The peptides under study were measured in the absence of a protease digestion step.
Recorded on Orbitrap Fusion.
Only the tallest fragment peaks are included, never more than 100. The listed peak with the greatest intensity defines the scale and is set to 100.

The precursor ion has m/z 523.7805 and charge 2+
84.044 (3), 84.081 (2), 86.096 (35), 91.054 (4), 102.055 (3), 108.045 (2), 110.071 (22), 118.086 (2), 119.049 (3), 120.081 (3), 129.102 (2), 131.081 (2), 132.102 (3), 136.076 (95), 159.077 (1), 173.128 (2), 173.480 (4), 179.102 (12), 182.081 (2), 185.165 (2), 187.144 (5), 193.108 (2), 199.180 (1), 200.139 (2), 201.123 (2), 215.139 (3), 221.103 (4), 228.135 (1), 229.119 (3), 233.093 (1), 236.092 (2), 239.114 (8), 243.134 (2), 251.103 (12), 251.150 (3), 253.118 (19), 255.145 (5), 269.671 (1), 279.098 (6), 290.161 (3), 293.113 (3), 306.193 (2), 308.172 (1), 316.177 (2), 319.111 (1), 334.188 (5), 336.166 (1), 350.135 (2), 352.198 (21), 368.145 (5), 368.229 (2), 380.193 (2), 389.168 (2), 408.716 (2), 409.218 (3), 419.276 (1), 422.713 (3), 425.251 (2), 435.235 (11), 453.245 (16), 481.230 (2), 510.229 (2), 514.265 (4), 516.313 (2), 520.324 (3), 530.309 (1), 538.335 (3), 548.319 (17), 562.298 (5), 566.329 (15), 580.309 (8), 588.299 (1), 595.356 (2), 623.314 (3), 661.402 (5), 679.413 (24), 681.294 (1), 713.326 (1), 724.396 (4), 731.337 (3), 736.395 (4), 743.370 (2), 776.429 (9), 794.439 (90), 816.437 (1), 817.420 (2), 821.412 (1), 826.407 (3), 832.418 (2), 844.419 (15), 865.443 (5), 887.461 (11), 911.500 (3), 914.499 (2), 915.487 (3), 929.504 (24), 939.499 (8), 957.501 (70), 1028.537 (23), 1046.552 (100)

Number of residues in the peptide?
Residues: 9.

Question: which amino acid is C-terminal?
Alanine (A).

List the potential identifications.
TLHTIIDYA (confidence 0.99)

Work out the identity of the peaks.
1046.55 [precursor+]; 136.08 [immonium Y]; 794.44 [b7+]; 957.50 [b8+]; 86.10 [immonium L/I]; 929.50 [a8+]; 679.41 [b6+]; 110.07 [immonium H]; 352.20 [b3+]; 253.12 [y2+]; 548.32 [b5-H2O+]; 453.25 [b4+]; 566.33 [b5+]; 251.10 [int. DY-CO]; 435.24 [b4-H2O+]; 776.43 [b7-H2O+]; 239.11 [int. HT]; 939.50 [b8-H2O+]; 279.10 [int. DY]; 334.19 [b3-H2O+]; 368.15 [y3+]; 661.40 [b6-H2O+]; 187.14 [a2+]; 221.10 [int. HT-H2O]; 229.12 [int. ID]; 538.34 [a5+]; 251.15 [int. LH]; 215.14 [b2+]; 350.14 [y3-H2O+]; 832.42 [y7+]; 201.12 [int. ID-CO]; 481.23 [y4+]; 425.25 [a4+]
Probable co-eluting peptide: GTYENLIHV, 2+, precursor 523.27. Ions: 118.09 [y1+]; 159.08 [b2+]; 255.15 [y2+]; 368.23 [y3+]; 595.36 [y5+]; 724.40 [y6+]; 887.46 [y7+]